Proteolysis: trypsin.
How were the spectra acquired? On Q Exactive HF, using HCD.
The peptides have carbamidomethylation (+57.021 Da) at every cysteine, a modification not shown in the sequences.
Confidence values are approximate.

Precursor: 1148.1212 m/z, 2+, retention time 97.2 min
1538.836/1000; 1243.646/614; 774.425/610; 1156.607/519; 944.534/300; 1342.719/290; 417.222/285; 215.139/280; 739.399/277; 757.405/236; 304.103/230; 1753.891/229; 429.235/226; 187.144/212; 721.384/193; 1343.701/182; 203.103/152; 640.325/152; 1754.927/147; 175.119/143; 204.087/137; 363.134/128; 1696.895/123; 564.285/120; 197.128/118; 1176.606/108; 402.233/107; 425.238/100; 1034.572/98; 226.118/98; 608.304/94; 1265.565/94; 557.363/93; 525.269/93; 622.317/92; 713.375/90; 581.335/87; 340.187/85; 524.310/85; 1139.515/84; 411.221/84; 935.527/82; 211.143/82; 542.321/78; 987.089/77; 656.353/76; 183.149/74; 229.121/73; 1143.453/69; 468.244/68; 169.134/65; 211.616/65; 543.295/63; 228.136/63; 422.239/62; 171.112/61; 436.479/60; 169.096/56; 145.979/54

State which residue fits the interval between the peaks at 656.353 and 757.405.
Measured gap 101.052 versus residue mass 101.048: a match to threonine (T).

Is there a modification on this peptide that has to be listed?
No, there is none to report.

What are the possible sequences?
TIVDLGGTPVVSPDGLPLFGQGR, very strong, 99%

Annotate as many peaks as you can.
175.119 = y_1+, 417.222 = y_4+, 564.285 = y_5+, 774.425 = y_7+, 944.534 = y_9+, 1156.607 = y_11+, 1243.646 = y_12+, 622.317 = y_12++, 1342.719 = y_13+, 721.384 = y_14++, 1538.836 = y_15+, 1696.895 = y_17+, 1753.891 = y_18+, 215.139 = b_2+, 429.235 = b_4+, 542.321 = b_5+, 656.353 = b_7+, 757.405 = b_8+, 197.128 = b_2-H2O+, 411.221 = b_4-H2O+, 524.310 = b_5-H2O+, 581.335 = b_6-H2O+, 739.399 = b_8-H2O+, 935.527 = b_10-H2O+, 1034.572 = b_11-H2O+, 187.144 = a_2+, 171.112 = int LG, 183.149 = int LP-CO, 211.143 = int LP, 228.136 = int LGG, 543.295 = int PLFGQ

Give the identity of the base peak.
Peak at m/z 1538.836, assigned y_15+: the last 15 residues (PVVSPDGLPLFGQGR), charge 1+.